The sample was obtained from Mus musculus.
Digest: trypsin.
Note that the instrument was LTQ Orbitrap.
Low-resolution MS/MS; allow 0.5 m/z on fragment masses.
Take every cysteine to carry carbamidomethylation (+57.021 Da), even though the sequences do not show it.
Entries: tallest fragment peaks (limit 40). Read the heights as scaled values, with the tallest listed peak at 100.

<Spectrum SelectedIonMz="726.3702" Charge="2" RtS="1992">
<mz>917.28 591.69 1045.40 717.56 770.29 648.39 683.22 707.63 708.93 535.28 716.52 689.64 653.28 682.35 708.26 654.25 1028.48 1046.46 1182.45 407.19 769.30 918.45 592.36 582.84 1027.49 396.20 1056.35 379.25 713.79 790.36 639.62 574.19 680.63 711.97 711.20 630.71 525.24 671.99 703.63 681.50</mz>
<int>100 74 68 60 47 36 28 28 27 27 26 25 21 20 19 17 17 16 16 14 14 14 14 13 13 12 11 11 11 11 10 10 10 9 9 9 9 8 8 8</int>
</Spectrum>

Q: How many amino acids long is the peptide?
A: 13 residues.

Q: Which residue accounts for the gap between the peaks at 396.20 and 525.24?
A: The peaks are 129.04 apart, matching glutamate (E) with residue mass 129.04.

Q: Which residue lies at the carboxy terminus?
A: R, that is, arginine.

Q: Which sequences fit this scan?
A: {"GVLHQFSGTETNR(+6.02)": "very strong, 99%"}

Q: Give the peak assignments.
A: y3 396.20, b4 407.19, y4 525.24, b5 535.28, y10++ 591.69, y11++ 648.39, b6 682.35, y6 683.22, p-H2O++ 717.56, b7 769.30, y7 770.29, y8 917.28, y8 13C 918.45, a10 or y9-NH3 1028.48, y9 1045.40, y9 13C 1046.46, b10 1056.35, y10 1182.45

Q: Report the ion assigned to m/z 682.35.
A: m/z 682.35 is assigned as b6, that is, the first 6 residues (GVLHQF), charge 1+.

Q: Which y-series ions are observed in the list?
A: y3, y4, y6, y7, y8, y9, y10 and y11.

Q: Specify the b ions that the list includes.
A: b4, b5, b6, b7 and b10.